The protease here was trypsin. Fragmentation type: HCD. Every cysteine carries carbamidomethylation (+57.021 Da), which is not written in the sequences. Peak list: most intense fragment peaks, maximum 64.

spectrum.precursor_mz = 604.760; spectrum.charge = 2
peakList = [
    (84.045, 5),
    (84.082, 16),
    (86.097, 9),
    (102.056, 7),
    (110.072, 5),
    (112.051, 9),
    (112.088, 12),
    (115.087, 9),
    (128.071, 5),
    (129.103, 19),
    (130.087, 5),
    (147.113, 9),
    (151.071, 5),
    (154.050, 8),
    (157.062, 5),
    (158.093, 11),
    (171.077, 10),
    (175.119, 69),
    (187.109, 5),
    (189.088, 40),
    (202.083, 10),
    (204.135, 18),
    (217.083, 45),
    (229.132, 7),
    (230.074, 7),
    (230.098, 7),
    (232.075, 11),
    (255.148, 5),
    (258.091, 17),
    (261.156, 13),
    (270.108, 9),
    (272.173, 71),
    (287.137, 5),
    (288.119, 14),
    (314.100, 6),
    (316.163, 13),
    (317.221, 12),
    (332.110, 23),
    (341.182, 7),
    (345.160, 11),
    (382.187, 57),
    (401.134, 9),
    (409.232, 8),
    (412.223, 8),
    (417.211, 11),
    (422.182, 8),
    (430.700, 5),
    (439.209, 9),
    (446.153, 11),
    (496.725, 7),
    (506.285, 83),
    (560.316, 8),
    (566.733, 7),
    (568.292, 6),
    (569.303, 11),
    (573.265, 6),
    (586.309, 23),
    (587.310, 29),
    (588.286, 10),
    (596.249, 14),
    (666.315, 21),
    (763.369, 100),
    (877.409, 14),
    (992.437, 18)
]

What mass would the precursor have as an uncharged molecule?
Multiplying (m/z − 1.00728) by 2 gives a neutral mass of 1207.505 Da.

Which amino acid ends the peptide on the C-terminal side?
Arginine (R).

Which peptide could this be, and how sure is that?
* SEDNPCPHPR (99%)

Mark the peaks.
175.12: y1
272.17: y2
409.23: y3
506.29: y4
666.32: y5
763.37: y6
382.19: y6++
877.41: y7
439.21: y7++
992.44: y8
496.73: y8++
217.08: b2
332.11: b3
446.15: b4
158.09: y1-NH3
255.15: y2-NH3
430.70: y7-NH3++
314.10: b3-H2O
189.09: a2
596.25: parent-NH3++
230.10: int(PC-CO)
258.09: int(PC)
84.05: Imm-E-H2O
102.06: Imm-E
110.07: Imm-H
112.09: Imm-R-NH3

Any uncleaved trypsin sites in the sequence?
Missed sites: 0.

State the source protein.
Neutrophil elastase (ELANE, P08246), residues 249 to 258.

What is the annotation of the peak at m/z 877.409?
At m/z 877.409 the ion is y7, which denotes the last 7 residues (NPCPHPR), charge 1+.

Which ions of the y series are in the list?
y1, y2, y3, y4, y5, y6, y7 and y8.